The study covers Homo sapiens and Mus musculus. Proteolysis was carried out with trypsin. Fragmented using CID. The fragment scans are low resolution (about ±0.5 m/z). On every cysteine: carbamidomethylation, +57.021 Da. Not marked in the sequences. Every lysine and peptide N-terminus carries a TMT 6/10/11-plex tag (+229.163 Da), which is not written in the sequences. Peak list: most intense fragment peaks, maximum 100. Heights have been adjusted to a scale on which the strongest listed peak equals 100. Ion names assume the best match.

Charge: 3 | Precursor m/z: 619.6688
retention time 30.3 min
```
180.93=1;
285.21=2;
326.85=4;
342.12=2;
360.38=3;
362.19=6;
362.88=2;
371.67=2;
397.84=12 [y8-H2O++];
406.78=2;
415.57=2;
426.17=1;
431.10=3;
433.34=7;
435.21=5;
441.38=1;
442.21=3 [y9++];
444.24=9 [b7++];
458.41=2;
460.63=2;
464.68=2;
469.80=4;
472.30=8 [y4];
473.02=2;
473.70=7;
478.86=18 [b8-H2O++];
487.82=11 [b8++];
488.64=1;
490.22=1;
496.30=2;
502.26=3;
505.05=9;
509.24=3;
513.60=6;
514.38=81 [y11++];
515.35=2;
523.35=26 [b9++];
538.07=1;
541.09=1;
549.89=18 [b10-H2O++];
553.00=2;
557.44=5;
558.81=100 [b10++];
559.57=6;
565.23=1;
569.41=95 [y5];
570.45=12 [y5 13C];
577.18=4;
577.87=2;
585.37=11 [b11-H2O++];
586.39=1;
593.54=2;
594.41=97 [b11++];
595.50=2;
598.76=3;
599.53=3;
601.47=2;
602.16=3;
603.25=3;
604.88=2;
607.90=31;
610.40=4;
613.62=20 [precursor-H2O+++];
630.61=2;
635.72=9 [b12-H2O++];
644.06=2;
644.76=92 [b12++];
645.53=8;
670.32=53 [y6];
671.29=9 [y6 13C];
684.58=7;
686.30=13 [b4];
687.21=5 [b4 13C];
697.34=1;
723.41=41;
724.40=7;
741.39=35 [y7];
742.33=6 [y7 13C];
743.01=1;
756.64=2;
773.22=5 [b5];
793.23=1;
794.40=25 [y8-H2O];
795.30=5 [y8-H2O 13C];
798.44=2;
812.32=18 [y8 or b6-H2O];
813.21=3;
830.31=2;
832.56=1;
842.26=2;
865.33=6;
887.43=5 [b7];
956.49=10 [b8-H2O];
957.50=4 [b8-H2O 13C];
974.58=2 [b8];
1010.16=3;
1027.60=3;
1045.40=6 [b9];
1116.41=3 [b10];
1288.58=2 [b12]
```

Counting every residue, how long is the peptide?
17 residues long.

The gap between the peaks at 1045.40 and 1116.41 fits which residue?
Gap: 71.01 | Match: alanine (A) | Residue mass: 71.04

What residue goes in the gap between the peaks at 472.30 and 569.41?
Here the gap is 97.11, a match for proline (P) with its residue mass of 97.05.

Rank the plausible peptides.
1) VEVESGGSAAATPPLSR	secure

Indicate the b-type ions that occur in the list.
b4, b5, b7, b8, b9, b10, b11 and b12.